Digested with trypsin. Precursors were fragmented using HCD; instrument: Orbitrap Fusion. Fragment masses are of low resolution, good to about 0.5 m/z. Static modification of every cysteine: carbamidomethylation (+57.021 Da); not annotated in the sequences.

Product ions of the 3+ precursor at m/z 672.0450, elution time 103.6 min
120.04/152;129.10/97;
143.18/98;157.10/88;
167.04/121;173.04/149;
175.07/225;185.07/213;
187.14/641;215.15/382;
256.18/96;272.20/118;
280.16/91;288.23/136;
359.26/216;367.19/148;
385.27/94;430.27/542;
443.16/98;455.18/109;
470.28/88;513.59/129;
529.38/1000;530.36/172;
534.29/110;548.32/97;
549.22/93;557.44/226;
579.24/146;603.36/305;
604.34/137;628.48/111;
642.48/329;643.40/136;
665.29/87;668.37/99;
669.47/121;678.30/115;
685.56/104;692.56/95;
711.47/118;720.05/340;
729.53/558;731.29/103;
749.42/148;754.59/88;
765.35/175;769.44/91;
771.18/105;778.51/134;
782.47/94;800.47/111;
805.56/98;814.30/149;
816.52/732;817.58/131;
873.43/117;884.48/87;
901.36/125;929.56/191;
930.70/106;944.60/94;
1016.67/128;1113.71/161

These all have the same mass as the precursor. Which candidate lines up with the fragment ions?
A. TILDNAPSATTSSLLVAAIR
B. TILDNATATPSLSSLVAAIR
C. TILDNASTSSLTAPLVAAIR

Select B (TILDNATATPSLSSLVAAIR).

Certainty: 99%
Assignments:
* 175.07 = y1
* 288.23 = y2
* 359.26 = y3
* 430.27 = y4
* 529.38 = y5
* 642.48 = y6
* 729.53 = y7
* 816.52 = y8
* 929.56 = y9
* 1016.67 = y10
* 1113.71 = y11
* 215.15 = b2
* 628.48 = b6
* 800.47 = b8
* 157.10 = y1-H2O
* 782.47 = b8-H2O
* 884.48 = b9-NH3
* 534.29 = b11-H2O++
* 187.14 = a2
* 557.44 = y11++ or b5
* 711.47 = y7-H2O or b7-H2O
* 530.36 = y5 iso1
* 817.58 = y8 iso1
* 930.70 = y9 iso1